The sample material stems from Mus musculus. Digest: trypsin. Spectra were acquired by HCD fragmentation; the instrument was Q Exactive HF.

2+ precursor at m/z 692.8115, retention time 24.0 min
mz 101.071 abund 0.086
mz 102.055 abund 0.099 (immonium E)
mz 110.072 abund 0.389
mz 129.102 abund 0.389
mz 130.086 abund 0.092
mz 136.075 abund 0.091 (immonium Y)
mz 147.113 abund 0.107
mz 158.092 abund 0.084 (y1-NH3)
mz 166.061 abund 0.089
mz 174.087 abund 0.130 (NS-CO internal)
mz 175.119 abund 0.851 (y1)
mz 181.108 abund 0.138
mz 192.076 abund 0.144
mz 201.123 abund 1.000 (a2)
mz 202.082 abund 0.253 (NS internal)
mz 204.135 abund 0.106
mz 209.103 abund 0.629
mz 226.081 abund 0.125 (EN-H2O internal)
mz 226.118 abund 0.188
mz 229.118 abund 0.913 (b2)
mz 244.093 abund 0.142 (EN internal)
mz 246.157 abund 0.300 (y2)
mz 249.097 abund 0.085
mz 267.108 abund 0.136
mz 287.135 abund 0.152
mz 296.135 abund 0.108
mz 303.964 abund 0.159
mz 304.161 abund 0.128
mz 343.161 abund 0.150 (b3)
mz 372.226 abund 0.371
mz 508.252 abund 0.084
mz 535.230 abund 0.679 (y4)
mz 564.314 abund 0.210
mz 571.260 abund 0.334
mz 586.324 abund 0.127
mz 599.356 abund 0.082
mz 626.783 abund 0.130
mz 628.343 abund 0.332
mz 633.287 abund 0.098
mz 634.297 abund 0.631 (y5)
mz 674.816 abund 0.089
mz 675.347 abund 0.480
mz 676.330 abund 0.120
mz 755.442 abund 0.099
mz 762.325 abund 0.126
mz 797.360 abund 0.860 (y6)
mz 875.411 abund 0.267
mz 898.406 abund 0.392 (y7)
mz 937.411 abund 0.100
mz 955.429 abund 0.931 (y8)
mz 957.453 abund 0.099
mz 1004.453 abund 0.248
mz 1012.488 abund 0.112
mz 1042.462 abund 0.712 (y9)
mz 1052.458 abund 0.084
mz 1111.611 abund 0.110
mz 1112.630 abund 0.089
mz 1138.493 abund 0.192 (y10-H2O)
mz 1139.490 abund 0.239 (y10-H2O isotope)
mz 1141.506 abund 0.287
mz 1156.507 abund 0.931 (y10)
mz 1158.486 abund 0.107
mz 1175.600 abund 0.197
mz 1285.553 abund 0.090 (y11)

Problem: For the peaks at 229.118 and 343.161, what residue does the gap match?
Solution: Subtraction gives 114.043, which matches the residue mass of asparagine (N) (114.043).

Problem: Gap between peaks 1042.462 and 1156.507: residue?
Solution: For a gap of 114.045, the match is asparagine (N), with residue mass 114.043.

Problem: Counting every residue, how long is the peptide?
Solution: 12 amino acid residues.

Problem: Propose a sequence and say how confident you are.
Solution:
#1 VENSGTYVC[Carbamidomethyl]EAR	confident, 99%
Further peaks fit a co-eluting peptide: AHSSM[Oxidation]VGVNLPQK [z=2] - 147.113 y1 | 209.103 b2 | 296.135 b3 | 372.226 y3 | 755.442 y7 | 1012.488 b10